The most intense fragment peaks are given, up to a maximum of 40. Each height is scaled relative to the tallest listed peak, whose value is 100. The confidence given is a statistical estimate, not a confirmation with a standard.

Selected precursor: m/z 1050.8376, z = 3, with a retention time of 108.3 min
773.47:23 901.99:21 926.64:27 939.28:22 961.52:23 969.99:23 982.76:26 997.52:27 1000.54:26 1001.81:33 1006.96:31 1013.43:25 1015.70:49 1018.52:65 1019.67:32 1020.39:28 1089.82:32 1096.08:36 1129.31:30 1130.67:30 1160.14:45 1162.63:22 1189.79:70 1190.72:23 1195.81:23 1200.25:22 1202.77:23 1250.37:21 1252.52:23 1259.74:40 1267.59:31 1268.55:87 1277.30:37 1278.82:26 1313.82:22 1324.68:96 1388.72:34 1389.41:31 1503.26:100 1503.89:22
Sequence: ISQAVHGAFM(ox)ELSEDGIEMAGSTGVIEDIK
Reliability: 0.15
Not ruled out: ISQAVH(ox)GAFMELSEDGIEMAGSTGVIEDIK (prob. 0.10); ISQAVHGAFMELSEDGIEM(ox)AGSTGVIEDIK (prob. 0.10)
The site of the modification is ambiguous.
Measured neutral mass: 3149.491 Da
Fragment assignments for the leading candidate: 1189.79 -> b23^2+; 1018.52 -> y10; 1388.72 -> b27^2+; 1019.67 -> y10 M+1; 1089.82 -> y11; 1267.59 -> b25^2+; 1000.54 -> y10-18; 982.76 -> y19^2+; 1013.43 -> y29^3+; 961.52 -> y9; 773.47 -> y7

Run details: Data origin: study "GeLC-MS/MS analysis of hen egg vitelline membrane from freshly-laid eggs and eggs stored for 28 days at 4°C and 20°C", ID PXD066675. Species: Gallus gallus. The sample: strain: Lohmann Tradition laying hens; material: egg vitelline membrane; time: 28 days storage; treatment: storage at 20 °C. The digesting enzyme was trypsin. Acquisition instrument: LTQ Orbitrap Velos. Fragments were measured at unit resolution, so match them within 0.5 m/z.